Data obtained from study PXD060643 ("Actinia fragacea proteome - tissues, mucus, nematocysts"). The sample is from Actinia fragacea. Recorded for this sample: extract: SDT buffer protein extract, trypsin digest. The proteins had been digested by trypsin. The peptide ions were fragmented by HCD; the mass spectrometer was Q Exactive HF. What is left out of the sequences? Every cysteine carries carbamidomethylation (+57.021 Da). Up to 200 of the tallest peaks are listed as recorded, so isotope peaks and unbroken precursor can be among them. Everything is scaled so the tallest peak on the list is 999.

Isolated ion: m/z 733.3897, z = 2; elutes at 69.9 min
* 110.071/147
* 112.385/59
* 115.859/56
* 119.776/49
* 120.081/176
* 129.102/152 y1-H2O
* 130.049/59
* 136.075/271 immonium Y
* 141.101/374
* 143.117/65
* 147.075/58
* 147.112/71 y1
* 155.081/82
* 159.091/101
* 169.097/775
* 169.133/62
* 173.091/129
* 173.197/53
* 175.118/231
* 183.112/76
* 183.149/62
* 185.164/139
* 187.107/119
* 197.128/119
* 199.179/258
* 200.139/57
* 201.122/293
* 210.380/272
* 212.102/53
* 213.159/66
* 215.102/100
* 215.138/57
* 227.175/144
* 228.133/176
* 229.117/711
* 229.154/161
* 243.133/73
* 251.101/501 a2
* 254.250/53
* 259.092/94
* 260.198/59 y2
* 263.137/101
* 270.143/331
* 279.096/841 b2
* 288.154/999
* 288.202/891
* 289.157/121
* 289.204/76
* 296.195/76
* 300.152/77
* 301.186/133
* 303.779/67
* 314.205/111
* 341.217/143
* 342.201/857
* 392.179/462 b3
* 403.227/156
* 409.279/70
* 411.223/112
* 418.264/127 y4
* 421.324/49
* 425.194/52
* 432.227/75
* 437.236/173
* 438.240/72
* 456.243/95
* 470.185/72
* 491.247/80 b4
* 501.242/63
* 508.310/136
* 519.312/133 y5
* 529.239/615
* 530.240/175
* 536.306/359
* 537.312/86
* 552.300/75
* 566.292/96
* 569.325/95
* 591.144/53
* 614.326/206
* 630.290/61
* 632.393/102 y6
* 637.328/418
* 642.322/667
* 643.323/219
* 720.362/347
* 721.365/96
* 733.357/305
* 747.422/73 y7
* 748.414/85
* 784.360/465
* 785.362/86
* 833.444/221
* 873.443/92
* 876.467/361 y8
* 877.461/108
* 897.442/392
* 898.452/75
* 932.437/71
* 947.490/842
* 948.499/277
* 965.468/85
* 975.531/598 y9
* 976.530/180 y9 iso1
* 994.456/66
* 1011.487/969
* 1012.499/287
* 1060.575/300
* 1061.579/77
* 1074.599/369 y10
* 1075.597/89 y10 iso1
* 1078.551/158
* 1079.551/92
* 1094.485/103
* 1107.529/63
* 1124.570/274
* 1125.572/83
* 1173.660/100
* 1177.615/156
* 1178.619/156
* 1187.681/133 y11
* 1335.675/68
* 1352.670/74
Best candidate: DYLVVEDITGTLK
Conf.: 99%
Modifications: none
Monoisotopic mass: 1464.7712 Da
Precursor mass error: -4.3 ppm
From protein: Cubilin-like (LOC116286759, A0A6P8GY62)
Location: 646-658